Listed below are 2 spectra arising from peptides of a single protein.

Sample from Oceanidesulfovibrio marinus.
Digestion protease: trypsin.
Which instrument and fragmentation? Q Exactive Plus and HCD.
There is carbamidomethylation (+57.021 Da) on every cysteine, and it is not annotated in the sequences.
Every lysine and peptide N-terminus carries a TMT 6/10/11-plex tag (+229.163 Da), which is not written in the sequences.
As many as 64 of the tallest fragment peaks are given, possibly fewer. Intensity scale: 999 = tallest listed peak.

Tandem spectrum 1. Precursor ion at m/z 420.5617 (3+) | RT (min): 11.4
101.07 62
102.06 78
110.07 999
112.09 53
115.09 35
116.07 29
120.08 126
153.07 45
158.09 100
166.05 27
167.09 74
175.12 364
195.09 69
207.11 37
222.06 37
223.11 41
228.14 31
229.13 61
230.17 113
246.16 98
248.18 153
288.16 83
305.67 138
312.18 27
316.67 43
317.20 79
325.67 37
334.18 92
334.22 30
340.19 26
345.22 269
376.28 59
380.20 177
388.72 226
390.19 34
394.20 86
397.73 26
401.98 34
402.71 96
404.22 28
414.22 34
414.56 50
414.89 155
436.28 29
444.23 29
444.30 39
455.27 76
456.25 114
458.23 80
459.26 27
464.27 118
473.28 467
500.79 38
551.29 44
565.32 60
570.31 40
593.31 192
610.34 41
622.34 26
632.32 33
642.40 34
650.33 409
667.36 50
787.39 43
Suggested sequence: SFEGHQVAR [0.99]
Interpreted peaks:
175.12,y1 +R
246.16,y2 +A
345.22,y3 +V
473.28,y4 +Q
610.34,y5 +H
305.67,y5++
667.36,y6 +G
334.18,y6++
317.20,b1 +S
464.27,b2 +F
593.31,b3 +E
650.33,b4 +G
787.39,b5 +H
394.20,b5++
458.23,b6++ +Q
158.09,y1-NH3
229.13,y2-NH3
455.27,y4-H2O
456.25,y4-NH3
325.67,y6-NH3++
390.19,y7-NH3++
632.32,b4-H2O
436.28,a2
565.32,a3
622.34,a4
414.56,p-H2O+++
414.89,p-NH3+++
167.09,int GH-CO
195.09,int GH
101.07,Imm-Q
102.06,Imm-E
110.07,Imm-H
112.09,Imm-R-NH3
120.08,Imm-F
230.17,intact tag

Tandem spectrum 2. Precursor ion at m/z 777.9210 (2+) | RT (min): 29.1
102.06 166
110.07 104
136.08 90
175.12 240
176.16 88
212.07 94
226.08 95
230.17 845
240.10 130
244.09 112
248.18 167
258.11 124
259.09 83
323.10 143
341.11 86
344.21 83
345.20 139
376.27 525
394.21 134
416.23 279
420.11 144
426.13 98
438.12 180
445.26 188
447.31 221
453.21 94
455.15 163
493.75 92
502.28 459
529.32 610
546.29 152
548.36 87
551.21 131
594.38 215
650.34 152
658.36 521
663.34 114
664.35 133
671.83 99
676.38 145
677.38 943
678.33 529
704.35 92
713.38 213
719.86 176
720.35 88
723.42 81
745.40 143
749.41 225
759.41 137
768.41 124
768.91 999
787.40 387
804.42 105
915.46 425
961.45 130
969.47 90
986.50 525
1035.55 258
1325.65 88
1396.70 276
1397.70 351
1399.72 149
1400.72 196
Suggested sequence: GGTGW[+15.9949]GAEFAK [0.90]
Interpreted peaks:
376.27,y1 +K
447.31,y2 +A
594.38,y3 +F
723.42,y4 +E
344.21,b2 +GG
445.26,b3 +T
502.28,b4 +G
704.35,b5 +W[+15.9949]
961.45,b8 +GAE
1035.55,y7-H2O
768.91,p-H2O++
240.10,int GAE-H2O
258.11,int GAE
102.06,Imm-E
230.17,intact tag

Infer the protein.
Uncharacterized protein (DQK91_10590, A0A6P1ZGX4).

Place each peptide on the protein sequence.
SFEGHQVAR (36-44), GGTGWGAEFAK (111-121).

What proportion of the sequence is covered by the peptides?
20 of 183 residues; coverage 11%.